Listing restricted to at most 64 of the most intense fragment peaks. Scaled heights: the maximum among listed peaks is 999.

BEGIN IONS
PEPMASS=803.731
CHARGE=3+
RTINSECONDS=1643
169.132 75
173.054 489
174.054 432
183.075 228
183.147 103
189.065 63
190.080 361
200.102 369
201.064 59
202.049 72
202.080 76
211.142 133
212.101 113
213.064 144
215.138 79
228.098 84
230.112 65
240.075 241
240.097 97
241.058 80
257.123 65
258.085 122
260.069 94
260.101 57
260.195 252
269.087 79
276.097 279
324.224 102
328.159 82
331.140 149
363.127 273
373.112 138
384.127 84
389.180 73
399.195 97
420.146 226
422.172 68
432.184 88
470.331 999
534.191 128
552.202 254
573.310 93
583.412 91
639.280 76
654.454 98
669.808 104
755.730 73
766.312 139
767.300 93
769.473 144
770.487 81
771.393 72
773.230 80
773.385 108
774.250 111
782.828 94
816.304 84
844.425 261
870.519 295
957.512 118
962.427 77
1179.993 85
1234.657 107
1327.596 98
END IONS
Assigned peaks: 260.195 -> y2 +LK, 470.331 -> y4 +PL, 583.412 -> y5 +L, 654.454 -> y6 +A, 769.473 -> y7 +D, 870.519 -> y8 +T, 1234.657 -> y11 +SNY, 200.102 -> b2 +AQ, 328.159 -> b3 +Q, 399.195 -> b4 +A, 183.075 -> b2-NH3, 324.224 -> internal LPL, 331.140 -> internal QAM, 389.180 -> internal QLM(+15.99)
Possible identities: {"AQQAMQLM(+15.99)QESNYTDALPLLK": "65%", "AQQAM(+15.99)QLMQESNYTDALPLLK": "35%"}

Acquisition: Cleaved with trypsin. Acquired with HCD fragmentation.